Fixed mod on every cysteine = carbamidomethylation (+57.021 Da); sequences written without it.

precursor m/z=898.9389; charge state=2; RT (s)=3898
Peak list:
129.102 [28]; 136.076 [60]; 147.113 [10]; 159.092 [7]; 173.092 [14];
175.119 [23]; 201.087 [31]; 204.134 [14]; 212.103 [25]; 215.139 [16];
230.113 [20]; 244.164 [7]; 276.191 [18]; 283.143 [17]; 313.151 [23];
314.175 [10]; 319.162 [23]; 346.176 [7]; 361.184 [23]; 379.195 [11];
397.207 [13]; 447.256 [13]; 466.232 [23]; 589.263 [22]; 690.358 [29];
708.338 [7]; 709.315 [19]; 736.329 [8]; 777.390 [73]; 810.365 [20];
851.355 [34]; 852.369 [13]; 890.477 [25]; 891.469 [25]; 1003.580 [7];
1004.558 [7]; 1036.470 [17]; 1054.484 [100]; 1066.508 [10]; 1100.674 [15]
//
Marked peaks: y1 at 147.11 | y2 at 204.13 | y3 at 319.16 | y4 at 466.23 | y7 at 709.32 | y8 at 810.37 | y10 at 1054.48 | b2 at 201.09 | b3 at 314.18 | y1-H2O at 129.10 | y10-H2O at 1036.47 | b4-H2O at 397.21 | a2 at 173.09 | int(PFT) at 346.18 | int(PFTGGE) at 589.26
Interpretation: EALTQTVPFTGGEFN[Deamidated]GK - 99%
Monoisotopic mass: 1795.8628 Da
Precursor neutral mass: 1795.863 Da

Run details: Source species: Arabidopsis thaliana. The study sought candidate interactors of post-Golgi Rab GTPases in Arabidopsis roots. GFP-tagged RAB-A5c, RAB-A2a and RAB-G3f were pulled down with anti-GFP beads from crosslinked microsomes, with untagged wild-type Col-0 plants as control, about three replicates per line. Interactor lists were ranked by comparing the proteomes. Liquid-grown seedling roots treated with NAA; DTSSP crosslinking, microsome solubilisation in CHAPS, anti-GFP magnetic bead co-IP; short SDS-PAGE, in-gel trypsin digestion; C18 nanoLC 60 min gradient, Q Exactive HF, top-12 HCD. Sample conditions: strain: Col-0; material: roots; treatment: naphthyl acetic acid; dose: 5 µM; time: 3 days after treatment (17 days growth); medium: 0.3x Murashige and Skoog, 1% sucrose, liquid; extract: anti-GFP co-immunoprecipitation of crosslinked microsomes. The protein sample was treated with trypsin for digestion.